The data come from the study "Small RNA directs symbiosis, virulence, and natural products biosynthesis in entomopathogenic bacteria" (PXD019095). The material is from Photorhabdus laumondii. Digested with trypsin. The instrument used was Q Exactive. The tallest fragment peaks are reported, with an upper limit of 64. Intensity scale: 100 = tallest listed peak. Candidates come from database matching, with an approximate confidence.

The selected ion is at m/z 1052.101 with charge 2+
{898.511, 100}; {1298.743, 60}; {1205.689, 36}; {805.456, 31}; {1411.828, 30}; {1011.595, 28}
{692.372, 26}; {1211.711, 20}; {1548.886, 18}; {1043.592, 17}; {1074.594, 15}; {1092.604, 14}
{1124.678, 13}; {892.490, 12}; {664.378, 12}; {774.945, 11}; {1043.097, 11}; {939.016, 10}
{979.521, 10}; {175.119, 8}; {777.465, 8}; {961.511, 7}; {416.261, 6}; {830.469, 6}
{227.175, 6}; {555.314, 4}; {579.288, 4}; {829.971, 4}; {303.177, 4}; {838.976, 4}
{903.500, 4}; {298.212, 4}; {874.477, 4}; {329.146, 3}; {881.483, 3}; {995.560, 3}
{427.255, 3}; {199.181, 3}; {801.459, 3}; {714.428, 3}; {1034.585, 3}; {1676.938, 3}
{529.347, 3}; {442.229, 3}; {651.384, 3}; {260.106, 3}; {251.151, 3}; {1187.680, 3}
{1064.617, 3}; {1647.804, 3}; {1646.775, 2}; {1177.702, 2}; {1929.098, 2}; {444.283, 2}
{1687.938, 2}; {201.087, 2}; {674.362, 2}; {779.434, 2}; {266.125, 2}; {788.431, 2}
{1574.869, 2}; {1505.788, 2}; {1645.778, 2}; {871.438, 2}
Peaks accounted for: 175.12 is y1 +R, 303.18 is y2 +Q, 416.26 is y3 +L, 529.35 is y4 +I, 714.43 is y6 +GQ, 801.46 is y7 +S, 898.51 is y8 +P, 1011.60 is y9 +L, 1124.68 is y10 +L, 1211.71 is y11 +S, 1298.74 is y12 +S, 1411.83 is y13 +L, 1548.89 is y14 +H, 774.95 is y14(2+), 1676.94 is y15 +Q, 838.98 is y15(2+), 903.50 is y16(2+) +E, 939.02 is y17(2+) +A, 995.56 is y18(2+) +L, 227.18 is b2 +LL, 298.21 is b3 +A, 427.26 is b4 +E, 555.31 is b5 +Q, 692.37 is b6 +H, 805.46 is b7 +L, 892.49 is b8 +S, 979.52 is b9 +S, 1092.60 is b10 +L, 1205.69 is b11 +L, 1687.94 is b16, 881.48 is y8-17, 829.97 is y15-18(2+), 830.47 is y15-17(2+), 674.36 is b6-18, 788.43 is b7-17, 874.48 is b8-18, 961.51 is b9-18, 1074.59 is b10-18, 1187.68 is b11-18, 199.18 is a2, 664.38 is a6, 777.47 is a7, 1064.62 is a10, 1177.70 is a11, 1043.10 is p-18(2+), 1043.59 is p-17(2+), 201.09 is int(AE), 251.15 is int(HL), 266.13 is int(QH), 329.15 is int(AEQ), 442.23 is int(LAEQ)
Peptide: LLAEQHLSSLLPSGQILQR
Reliability: very strong, 99%
Theoretical neutral mass: 2102.1848 Da; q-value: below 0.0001; Order not fixed by the main ion series: G14-Q15